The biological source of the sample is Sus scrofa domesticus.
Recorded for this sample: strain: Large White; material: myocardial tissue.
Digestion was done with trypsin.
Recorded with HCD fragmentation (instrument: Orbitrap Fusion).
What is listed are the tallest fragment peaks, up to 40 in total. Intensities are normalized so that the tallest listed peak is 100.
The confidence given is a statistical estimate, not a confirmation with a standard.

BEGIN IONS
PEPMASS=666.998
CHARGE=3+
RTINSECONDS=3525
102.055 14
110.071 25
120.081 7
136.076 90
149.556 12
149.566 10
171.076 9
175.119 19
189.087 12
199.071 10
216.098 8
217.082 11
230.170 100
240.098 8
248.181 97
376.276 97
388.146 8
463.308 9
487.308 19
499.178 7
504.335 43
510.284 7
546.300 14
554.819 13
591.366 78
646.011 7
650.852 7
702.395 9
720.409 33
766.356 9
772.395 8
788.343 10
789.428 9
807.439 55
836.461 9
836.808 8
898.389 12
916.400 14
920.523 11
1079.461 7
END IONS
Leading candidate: TGIEQGSDAGYLSESQK(tmt), 0.99
Mods: a TMT 6/10/11-plex tag on K17 | Formula: C81[13C]4H136N21[15N]O33 | Monoisotopic mass: 1997.9745 Da | Matched intensity: 70% | Cleavages seen: 8 of 16 | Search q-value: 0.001 | Observed mass: 1997.972 Da
Annotation: {"cleaved tag": 230.170, "y1": 376.276, "Y immonium": 136.076, "y3": 591.366, "y5": 807.439, "y2": 504.335, "y4": 720.409, "y2-NH3": 487.308, "b10": 916.400, "E immonium": 102.055, "internal SE-CO": 189.087, "b10-H2O": 898.389, "internal SE": 217.082, "y6": 920.523, "internal SE-H2O": 199.071, "b8": 788.343, "y4-H2O": 702.395, "y5-H2O": 789.428, "internal QGSD": 388.146, "internal SQ": 216.098, "b11": 1079.461}